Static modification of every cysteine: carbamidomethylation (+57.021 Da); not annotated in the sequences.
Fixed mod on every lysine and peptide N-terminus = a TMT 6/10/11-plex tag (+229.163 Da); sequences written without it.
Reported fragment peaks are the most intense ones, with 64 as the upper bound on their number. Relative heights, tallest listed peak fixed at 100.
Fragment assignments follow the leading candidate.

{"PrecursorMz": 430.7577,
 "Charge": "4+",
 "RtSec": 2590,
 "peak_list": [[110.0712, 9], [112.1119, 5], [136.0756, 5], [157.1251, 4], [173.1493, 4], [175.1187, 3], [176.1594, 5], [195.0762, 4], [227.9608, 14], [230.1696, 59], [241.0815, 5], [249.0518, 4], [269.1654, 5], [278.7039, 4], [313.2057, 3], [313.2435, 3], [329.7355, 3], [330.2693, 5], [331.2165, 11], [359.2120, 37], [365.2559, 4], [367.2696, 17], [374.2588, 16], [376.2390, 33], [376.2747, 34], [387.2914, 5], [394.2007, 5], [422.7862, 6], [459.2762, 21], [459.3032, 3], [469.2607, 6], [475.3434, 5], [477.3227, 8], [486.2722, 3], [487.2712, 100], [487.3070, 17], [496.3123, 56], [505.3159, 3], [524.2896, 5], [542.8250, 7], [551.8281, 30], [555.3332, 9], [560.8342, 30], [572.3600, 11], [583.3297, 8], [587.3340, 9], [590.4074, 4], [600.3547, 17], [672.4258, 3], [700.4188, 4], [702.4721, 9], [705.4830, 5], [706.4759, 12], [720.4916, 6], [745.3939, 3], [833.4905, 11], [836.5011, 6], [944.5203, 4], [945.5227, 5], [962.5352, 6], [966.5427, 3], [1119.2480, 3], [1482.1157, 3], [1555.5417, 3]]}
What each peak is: y1 +K = 376.27 | y2++ +K = 367.27 | y4++ +EE = 496.31 | y5++ +E = 560.83 | b1 +E = 359.21 | b2 +Q = 487.27 | b3 +L = 600.35 | y3-H2O++ = 422.79 | y4-H2O++ = 487.31 | y5-H2O++ = 551.83 | b2-H2O = 469.26 | b3-NH3 = 583.33 | a2 = 459.28 | a3 = 572.36 | internal-EEEK = 745.39 | tag ion = 230.17
Assignment: EQLEEEKK (99%)
Formula: C67[13C]12H133N14[15N]3O24; Mass error: -0.4 ppm; Matched intensity: 60%; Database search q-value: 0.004; Precursor neutral mass: 1719.002 Da; Residues the ladder does not order: none

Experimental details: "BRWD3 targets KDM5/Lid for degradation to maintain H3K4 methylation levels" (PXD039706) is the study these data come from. The analysed material came from Drosophila melanogaster. Conditions of this sample: material: embryos; time: 18-24 h after egg laying; extract: anti-HA immunoprecipitation; mixed conditions: BRWD3-HA IP and Oregon-R control IP, 3 replicates each. The enzyme used for digestion was trypsin. The fragmentation method was HCD, and the measurements were made on Orbitrap Fusion.